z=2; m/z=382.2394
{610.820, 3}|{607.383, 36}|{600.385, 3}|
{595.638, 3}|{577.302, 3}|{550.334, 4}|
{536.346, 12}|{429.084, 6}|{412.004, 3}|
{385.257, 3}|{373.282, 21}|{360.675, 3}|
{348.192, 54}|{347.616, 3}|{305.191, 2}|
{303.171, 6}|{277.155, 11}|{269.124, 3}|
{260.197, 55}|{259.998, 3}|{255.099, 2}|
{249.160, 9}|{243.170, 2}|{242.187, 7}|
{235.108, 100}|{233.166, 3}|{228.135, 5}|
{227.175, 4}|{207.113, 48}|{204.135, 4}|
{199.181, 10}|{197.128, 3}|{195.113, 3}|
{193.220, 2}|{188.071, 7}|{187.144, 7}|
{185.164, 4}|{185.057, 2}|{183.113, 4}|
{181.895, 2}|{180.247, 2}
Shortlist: {"GVAYLLK": "95%"}
Calculated monoisotopic mass: 762.4640 Da; Precursor error: +0.4 ppm; Backbone bonds with an ion: 4 of 6; Species: Chlorobaculum tepidum; Precursor neutral mass: 762.464 Da; Residues the ladder does not order: G1-V2, L6-K7
Annotation: 260.197 (y2 +LK) | 373.282 (y3 +L) | 536.346 (y4 +Y) | 607.383 (y5 +A) | 228.135 (b3 +GVA) | 242.187 (y2-H2O) | 243.170 (y2-NH3) | 348.192 (int(AYL))

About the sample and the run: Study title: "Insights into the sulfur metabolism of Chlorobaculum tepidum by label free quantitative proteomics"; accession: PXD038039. Organism(s): Chlorobaculum tepidum TLS. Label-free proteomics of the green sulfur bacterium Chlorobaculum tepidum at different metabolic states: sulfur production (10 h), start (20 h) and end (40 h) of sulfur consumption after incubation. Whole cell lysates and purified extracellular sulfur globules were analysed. Sample conditions: material: whole cell lysate; time: 40 hours post incubation. Proteolytic enzyme: trypsin. Fragmentation mode: HCD.